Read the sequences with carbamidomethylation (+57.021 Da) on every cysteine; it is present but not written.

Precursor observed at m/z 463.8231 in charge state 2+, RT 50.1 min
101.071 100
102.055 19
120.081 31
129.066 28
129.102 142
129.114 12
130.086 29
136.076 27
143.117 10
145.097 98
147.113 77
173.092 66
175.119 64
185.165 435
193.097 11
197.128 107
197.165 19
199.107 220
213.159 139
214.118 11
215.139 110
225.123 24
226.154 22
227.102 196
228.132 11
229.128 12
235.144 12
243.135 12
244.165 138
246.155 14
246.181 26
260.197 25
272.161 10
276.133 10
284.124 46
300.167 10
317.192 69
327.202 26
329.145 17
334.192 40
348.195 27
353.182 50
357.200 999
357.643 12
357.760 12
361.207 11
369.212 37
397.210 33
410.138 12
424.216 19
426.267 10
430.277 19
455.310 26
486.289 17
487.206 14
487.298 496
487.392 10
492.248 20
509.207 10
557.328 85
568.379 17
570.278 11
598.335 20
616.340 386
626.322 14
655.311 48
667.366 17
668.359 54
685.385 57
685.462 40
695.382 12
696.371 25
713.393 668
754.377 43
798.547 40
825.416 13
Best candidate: KIVNIVIK (prob. 0.90)
Monoisotopic mass: 925.6324 Da | Error: -0.9 ppm | Explained intensity: 7% | Backbone bonds with an ion: 5 of 7 | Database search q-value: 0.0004 | Protein match: Leucine--tRNA ligase (leuS, A0A412YBR2) | Location: 954-961
Labelled peaks:
129.10,y1-H2O
147.11,y1
798.55,y7
685.46,y6
130.09,y1-NH3
455.31,precursor-NH3 2+
260.20,y2
568.38,b5
Likely co-fragmented peptide: LVPEGIAAR (2+, m/z 463.28): y1 175.12, b2 213.16, y2 246.16, y3 317.19, y4 430.28, y5 487.30, y6 616.34, y7 713.39

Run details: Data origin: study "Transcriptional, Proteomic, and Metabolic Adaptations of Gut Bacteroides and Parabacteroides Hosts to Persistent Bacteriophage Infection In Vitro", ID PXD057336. The peptides come from proteins digested with trypsin. The measurements used Orbitrap Exploris 480 as the mass spectrometer and HCD for fragmentation.